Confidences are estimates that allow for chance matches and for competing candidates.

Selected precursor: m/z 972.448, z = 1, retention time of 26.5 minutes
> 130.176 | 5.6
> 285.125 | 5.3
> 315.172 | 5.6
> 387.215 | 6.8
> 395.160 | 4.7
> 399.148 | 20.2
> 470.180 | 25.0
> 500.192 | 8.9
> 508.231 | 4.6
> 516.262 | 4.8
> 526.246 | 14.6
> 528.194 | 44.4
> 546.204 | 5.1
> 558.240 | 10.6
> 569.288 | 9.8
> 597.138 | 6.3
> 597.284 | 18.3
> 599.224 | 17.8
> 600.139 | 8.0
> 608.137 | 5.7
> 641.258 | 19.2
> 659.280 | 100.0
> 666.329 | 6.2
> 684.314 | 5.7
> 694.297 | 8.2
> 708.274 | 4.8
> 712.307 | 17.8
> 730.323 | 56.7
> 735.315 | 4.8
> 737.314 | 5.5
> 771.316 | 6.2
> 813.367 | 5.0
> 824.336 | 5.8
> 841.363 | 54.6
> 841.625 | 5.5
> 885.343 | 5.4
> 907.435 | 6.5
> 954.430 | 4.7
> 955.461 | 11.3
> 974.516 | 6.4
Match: LEAPDADEL (almost certain)
PTMs: none; Molecular formula: C41H65N9O18; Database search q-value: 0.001; Species: Homo sapiens; Neutral mass: 971.441 Da
Annotated peaks: 399.148 internal PDAD, 508.231 b5-H2O, 526.246 b5, 528.194 internal PDADE, 569.288 a6, 597.284 b6, 641.258 y6-H2O, 659.280 y6, 684.314 a7, 694.297 b7-H2O, 712.307 b7, 730.323 y7, 813.367 a8, 841.363 b8, 954.430 precursor-H2O

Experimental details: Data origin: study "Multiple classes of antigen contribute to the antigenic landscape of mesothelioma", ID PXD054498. Origin (species): Homo sapiens. The analysis was done without digesting the sample with a protease. The experiment used Bruker Daltonics timsTOF series as its mass spectrometer.